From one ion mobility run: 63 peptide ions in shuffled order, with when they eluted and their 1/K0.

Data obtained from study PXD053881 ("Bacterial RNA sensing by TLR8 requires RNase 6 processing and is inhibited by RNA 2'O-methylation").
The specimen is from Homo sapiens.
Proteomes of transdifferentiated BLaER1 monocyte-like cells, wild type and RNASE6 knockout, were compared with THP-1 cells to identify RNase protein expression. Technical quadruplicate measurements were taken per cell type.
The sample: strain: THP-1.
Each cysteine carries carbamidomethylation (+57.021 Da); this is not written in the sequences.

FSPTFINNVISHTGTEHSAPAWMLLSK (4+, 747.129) RT 85.2 min; 1/K0 = 0.909
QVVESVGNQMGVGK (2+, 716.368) RT 32.4 min; 1/K0 = 0.980
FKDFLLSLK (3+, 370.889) RT 66.4 min; 1/K0 = 0.734
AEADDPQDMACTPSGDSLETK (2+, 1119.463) RT 41.2 min; 1/K0 = 1.207
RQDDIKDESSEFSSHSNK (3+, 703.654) RT 11.7 min; 1/K0 = 0.963
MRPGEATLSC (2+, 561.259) RT 19.0 min; 1/K0 = 0.869
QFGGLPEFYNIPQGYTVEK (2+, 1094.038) RT 82.0 min; 1/K0 = 1.216
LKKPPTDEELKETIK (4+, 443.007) RT 20.4 min; 1/K0 = 0.787
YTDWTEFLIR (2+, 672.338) RT 84.6 min; 1/K0 = 0.949
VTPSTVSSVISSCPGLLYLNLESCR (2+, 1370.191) RT 87.5 min; 1/K0 = 1.378
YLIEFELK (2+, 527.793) RT 73.3 min; 1/K0 = 0.864
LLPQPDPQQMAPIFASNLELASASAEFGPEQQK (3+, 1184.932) RT 90.4 min; 1/K0 = 1.102
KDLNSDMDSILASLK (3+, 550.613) RT 78.6 min; 1/K0 = 0.808
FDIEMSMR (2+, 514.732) RT 57.6 min; 1/K0 = 0.852
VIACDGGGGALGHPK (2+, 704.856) RT 13.2 min; 1/K0 = 1.041
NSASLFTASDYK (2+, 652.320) RT 42.0 min; 1/K0 = 0.937
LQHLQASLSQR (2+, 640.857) RT 18.3 min; 1/K0 = 0.963
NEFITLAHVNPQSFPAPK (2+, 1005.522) RT 70.0 min; 1/K0 = 1.218
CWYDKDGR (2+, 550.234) RT 14.0 min; 1/K0 = 0.866
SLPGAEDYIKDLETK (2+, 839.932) RT 67.3 min; 1/K0 = 1.103
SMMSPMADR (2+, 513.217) RT 24.7 min; 1/K0 = 0.848
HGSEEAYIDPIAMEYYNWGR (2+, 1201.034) RT 79.6 min; 1/K0 = 1.258
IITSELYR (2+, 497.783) RT 36.2 min; 1/K0 = 0.851
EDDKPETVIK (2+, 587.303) RT 11.4 min; 1/K0 = 0.923
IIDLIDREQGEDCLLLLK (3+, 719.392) RT 81.7 min; 1/K0 = 0.910
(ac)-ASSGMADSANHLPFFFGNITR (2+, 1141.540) RT 87.2 min; 1/K0 = 1.293
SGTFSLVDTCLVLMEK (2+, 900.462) RT 85.1 min; 1/K0 = 1.122
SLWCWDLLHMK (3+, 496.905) RT 82.8 min; 1/K0 = 0.771
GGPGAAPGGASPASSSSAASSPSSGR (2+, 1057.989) RT 14.2 min; 1/K0 = 1.135
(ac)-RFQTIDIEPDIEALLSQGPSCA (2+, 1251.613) RT 94.7 min; 1/K0 = 1.319
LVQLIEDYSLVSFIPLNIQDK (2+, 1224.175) RT 94.3 min; 1/K0 = 1.346
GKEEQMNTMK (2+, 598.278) RT 6.0 min; 1/K0 = 0.893
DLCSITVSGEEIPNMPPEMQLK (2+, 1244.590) RT 83.8 min; 1/K0 = 1.286
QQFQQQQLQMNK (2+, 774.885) RT 26.1 min; 1/K0 = 1.006
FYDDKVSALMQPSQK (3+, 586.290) RT 49.6 min; 1/K0 = 0.793
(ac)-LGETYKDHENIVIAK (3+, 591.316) RT 40.2 min; 1/K0 = 0.860
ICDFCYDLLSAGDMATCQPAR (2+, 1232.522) RT 81.5 min; 1/K0 = 1.270
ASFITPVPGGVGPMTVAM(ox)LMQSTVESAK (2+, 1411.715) RT 93.3 min; 1/K0 = 1.456
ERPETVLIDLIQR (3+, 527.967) RT 76.3 min; 1/K0 = 0.808
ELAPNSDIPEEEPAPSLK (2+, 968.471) RT 54.0 min; 1/K0 = 1.151
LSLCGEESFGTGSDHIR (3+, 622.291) RT 48.0 min; 1/K0 = 0.913
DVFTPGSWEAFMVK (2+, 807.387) RT 88.2 min; 1/K0 = 1.044
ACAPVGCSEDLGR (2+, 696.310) RT 22.8 min; 1/K0 = 0.948
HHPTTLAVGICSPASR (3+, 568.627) RT 25.3 min; 1/K0 = 0.809
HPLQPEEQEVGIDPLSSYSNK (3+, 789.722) RT 58.2 min; 1/K0 = 0.917
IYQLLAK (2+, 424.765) RT 36.5 min; 1/K0 = 0.784
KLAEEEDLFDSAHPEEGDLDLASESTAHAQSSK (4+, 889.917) RT 61.2 min; 1/K0 = 1.101
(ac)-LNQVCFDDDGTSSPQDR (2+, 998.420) RT 49.4 min; 1/K0 = 1.132
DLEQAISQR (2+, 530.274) RT 35.1 min; 1/K0 = 0.867
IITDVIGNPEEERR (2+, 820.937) RT 41.8 min; 1/K0 = 1.055
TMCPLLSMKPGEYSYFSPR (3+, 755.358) RT 75.5 min; 1/K0 = 0.906
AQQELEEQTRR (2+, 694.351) RT 7.3 min; 1/K0 = 0.974
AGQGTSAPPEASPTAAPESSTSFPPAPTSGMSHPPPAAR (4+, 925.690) RT 51.5 min; 1/K0 = 1.106
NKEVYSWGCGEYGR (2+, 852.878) RT 33.2 min; 1/K0 = 1.049
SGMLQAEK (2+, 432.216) RT 10.0 min; 1/K0 = 0.776
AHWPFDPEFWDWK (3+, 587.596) RT 87.9 min; 1/K0 = 0.834
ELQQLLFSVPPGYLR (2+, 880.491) RT 85.9 min; 1/K0 = 1.097
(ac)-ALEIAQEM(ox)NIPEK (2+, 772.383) RT 47.0 min; 1/K0 = 1.011
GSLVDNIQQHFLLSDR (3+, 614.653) RT 76.3 min; 1/K0 = 0.829
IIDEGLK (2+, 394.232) RT 32.2 min; 1/K0 = 0.758
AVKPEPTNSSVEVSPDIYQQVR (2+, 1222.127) RT 50.1 min; 1/K0 = 1.265
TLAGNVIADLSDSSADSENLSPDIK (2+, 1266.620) RT 82.8 min; 1/K0 = 1.316
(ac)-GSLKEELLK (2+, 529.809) RT 47.7 min; 1/K0 = 0.866